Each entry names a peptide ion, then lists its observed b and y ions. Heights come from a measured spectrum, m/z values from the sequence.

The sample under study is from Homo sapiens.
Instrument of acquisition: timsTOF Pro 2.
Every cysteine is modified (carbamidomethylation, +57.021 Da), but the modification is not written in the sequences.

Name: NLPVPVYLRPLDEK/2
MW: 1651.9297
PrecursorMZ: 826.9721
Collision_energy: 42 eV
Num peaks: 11
228.134 75 b2
601.319 69 y5
757.420 28 y6
783.440 42 b7
870.504 80 y7
1033.568 80 y8
1052.625 51 b9
1132.636 20 y9
1229.689 100 y10
1328.757 45 y11
1425.810 43 y12

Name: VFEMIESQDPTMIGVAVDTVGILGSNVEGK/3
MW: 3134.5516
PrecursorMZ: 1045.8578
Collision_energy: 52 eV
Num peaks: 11
376.187 38 b3
507.227 51 b4
620.311 92 b5
690.342 64 y7
749.354 100 b6
803.426 88 y8
836.386 38 b7
973.531 61 y10
1072.600 50 y11
1079.471 86 b9
1387.743 31 y14

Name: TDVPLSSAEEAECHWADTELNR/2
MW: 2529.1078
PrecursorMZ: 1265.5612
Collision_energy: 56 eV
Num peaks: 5
402.246 100 y3
531.289 82 y4
632.336 91 y5
747.363 73 y6
818.400 80 y7

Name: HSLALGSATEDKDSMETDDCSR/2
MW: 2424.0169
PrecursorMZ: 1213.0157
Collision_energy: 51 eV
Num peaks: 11
409.219 100 b4
422.182 55 y3
652.236 68 y5
666.357 37 b7
753.283 56 y6
838.442 15 b9
1082.511 58 b11
1100.398 78 y9
1215.425 35 y10
1325.633 32 b13
1412.665 50 b14

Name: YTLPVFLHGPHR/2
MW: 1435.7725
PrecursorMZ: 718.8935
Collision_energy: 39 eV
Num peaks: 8
409.231 44 y3
466.252 82 y4
603.311 100 y5
716.395 77 y6
721.392 24 b6
863.464 59 y7
962.532 24 y8
1059.585 60 y9

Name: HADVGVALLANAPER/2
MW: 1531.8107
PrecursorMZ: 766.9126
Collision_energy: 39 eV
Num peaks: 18
324.130 33 b3
423.199 41 b4
472.251 4 y4
480.220 32 b5
579.289 48 b6
586.294 41 y5
657.331 31 y6
763.410 23 b8
770.416 50 y7
876.494 26 b9
883.500 35 y8
954.537 100 y9
1053.605 17 y10
1061.574 8 b11
1110.627 42 y11
1209.695 28 y12
1324.722 26 y13
1358.706 33 b14

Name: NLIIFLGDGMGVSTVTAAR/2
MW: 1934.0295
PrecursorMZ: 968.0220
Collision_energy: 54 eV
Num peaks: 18
341.218 77 b3
418.241 59 y4
454.302 65 b4
517.309 40 y5
601.371 61 b5
618.357 32 y6
705.389 100 y7
714.455 28 b6
804.457 32 y8
861.479 27 y9
886.503 58 b8
992.519 13 y10
1049.541 32 y11
1164.568 13 y12
1221.589 56 y13
1334.673 23 y14
1481.742 15 y15
1594.826 30 y16

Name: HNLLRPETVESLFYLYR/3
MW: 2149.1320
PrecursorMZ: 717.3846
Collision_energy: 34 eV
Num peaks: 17
365.193 86 b3
451.266 41 y3
481.264 61 b8^2+
530.799 82 b9^2+
614.330 17 y4
638.836 42 b11^2+
695.378 73 b12^2+
761.398 43 y5
836.938 84 y13^2+
874.482 50 y6
893.480 79 y14^2+
950.022 100 y15^2+
961.514 72 y7
961.521 13 b8
1007.044 51 y16^2+
1090.557 48 y8
1189.632 49 b10